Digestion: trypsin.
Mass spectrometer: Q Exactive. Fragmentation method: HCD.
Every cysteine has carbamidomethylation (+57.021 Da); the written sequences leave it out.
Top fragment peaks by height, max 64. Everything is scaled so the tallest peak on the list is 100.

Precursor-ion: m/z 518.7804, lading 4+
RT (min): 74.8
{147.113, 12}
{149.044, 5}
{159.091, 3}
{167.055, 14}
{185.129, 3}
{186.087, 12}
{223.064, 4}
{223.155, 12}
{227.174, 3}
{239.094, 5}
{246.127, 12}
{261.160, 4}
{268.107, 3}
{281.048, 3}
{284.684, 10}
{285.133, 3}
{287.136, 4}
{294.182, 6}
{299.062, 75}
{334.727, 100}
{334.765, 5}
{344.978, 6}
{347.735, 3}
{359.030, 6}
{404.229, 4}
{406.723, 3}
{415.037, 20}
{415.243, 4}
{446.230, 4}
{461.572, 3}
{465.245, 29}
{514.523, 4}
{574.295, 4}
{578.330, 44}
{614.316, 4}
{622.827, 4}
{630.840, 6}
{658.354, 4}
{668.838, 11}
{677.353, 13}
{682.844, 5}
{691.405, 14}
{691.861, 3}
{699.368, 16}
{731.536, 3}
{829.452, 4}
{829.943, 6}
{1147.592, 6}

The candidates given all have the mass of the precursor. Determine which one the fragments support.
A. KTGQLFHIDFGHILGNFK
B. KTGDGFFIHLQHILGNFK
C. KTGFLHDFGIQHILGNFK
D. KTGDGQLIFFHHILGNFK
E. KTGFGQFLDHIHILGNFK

Choice A, KTGQLFHIDFGHILGNFK. b and y ions matched in the spectrum: 12 for A, 6 for B, 6 for C, 6 for D and 6 for E.

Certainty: 0.99
Labelled peaks: 147.113 -> y1 | 287.136 -> int(TGQ) | 294.182 -> y2 | 406.723 -> b7^2+ | 465.245 -> y4 | 514.523 -> precursor-NH3^4+ | 574.295 -> y10^2+ | 578.330 -> y5 | 614.316 -> b11-NH3^2+ | 622.827 -> b11^2+ | 630.840 -> y11^2+ | 658.354 -> b6-NH3 | 682.844 -> b12-NH3^2+ | 691.405 -> y6 | 699.368 -> y12^2+ | 829.452 -> y14^2+ | 1147.592 -> y10